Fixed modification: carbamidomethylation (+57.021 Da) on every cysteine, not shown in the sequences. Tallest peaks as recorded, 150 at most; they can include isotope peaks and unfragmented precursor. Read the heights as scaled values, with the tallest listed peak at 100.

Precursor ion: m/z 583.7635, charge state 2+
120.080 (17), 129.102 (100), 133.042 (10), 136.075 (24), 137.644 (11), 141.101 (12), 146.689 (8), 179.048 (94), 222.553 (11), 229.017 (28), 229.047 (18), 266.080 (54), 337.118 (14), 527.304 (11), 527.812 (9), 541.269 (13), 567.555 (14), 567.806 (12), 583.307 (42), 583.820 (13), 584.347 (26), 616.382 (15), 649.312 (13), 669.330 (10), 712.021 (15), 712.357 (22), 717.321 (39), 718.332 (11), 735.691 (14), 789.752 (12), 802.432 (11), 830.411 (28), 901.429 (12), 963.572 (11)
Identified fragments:
- immonium C(cam), 133.042
- y1, 179.048
- y2, 266.080
- y3, 337.118
- b7, 717.321
- b8, 830.411
Hits:
1. KAEMDAAIASC (0.90)
Modifications: only the fixed ones | Monoisotopic mass: 1165.5107 Da | Explained intensity: 32% | Backbone bonds with an ion: 4 of 10 | Taxon: Homo sapiens | Precursor neutral mass: 1165.512 Da

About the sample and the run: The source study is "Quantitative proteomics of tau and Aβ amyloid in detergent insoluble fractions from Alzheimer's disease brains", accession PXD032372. Material from Homo sapiens was analysed. Sample details: material: frontal cortex; clinical group: Alzheimer's disease. Digestion enzyme: Lys-N. The mass spectrometer used was Orbitrap Eclipse, with HCD as the fragmentation method.